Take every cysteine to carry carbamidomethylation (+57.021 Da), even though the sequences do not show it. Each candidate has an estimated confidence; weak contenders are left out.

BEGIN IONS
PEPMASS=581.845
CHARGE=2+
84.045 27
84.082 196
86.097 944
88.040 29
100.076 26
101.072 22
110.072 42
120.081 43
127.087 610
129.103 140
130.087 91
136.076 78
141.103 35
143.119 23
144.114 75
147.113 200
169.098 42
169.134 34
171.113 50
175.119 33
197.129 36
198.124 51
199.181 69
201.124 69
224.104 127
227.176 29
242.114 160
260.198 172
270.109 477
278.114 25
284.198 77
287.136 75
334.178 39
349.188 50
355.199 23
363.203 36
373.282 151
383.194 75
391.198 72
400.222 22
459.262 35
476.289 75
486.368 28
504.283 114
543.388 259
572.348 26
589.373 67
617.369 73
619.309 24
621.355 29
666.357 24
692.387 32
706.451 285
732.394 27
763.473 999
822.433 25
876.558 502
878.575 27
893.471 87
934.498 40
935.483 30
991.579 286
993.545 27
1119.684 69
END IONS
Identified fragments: 763.473 y7, 86.097 imm L/I, 876.558 y8, 270.109 b2-NH3, 991.579 y9, 706.451 y6, 543.388 y5, 147.113 y1, 84.082 imm K-NH3, 260.198 y2, 373.282 y3, 129.103 y1-H2O, 130.087 y1-NH3, 136.076 imm Y, 284.198 int GLL, 287.136 b2, 383.194 b3-NH3, 144.114 a1, 391.198 int LGYG, 199.181 int LL-CO, 171.113 int LG, 334.178 int LGY, 227.176 int LL, 88.040 imm D, 486.368 y4, 278.114 int GYG, 143.119 int LG-CO, 400.222 b3
Rank 1: K(+43.01)DLGYGLLLK, 0.90
Mods: carbamylation on K1 | Molecular formula: C54H91N13O15 | Explained intensity: 70% | Bond coverage: 9 of 9 | Order taken from the database: none

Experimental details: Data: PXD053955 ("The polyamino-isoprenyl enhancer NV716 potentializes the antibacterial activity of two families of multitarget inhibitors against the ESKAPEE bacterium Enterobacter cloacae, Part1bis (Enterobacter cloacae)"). The biological source of the sample is Enterobacter cloacae. Conditions of this sample: strain: ATCC 23355; material: cell lysate; extract: streptavidin enrichment of click-labelled proteins. Digestion was done with trypsin. Acquired on Q Exactive Plus. Charge deconvolution was applied to those fragments whose charge was readable.